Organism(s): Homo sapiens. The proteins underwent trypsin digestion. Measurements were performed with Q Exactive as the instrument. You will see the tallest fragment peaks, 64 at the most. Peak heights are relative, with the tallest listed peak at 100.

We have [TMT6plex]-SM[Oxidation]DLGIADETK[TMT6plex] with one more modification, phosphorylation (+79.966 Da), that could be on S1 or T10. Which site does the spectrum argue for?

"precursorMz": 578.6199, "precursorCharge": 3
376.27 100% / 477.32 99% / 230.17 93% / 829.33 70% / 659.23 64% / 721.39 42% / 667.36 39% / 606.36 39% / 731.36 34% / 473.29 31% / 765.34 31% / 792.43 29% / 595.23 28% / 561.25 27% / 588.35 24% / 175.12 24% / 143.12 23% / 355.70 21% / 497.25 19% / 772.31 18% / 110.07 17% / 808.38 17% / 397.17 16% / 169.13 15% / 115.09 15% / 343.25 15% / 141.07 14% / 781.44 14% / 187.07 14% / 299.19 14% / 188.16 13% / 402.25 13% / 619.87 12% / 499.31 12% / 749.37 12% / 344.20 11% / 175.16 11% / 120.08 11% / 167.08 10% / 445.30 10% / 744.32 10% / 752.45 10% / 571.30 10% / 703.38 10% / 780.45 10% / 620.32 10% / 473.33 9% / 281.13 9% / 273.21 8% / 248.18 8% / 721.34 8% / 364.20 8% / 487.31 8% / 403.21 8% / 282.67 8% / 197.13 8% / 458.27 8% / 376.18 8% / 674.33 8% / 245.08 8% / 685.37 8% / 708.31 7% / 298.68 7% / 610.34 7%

The site is S1, and the peptide is written [TMT6plex]-S[Phospho]M[Oxidation]DLGIADETK[TMT6plex]. Fits S1, not T10: y2 at 477.32, b3 at 659.23 and b5 at 829.33.

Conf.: near certain
Ion assignments: 376.27 (y1 +K[TMT6plex]) | 477.32 (y2 +T) | 606.36 (y3 +E) | 721.39 (y4 +D) | 792.43 (y5 +A) | 397.17 (b1 +[TMT6plex]-S[Phospho]) | 659.23 (b3 +M[Oxidation]D) | 772.31 (b4 +L) | 829.33 (b5 +G) | 588.35 (y3-H2O) | 703.38 (y4-H2O) | 561.25 (b3-H3PO4) | 595.23 (b3-CH4SO) | 674.33 (b4-H3PO4) | 708.31 (b4-CH4SO) | 731.36 (b5-H3PO4) | 765.34 (b5-CH4SO) | 744.32 (a4) | 187.07 (internal AD) | 245.08 (internal DE) | 230.17 (cleaved tag)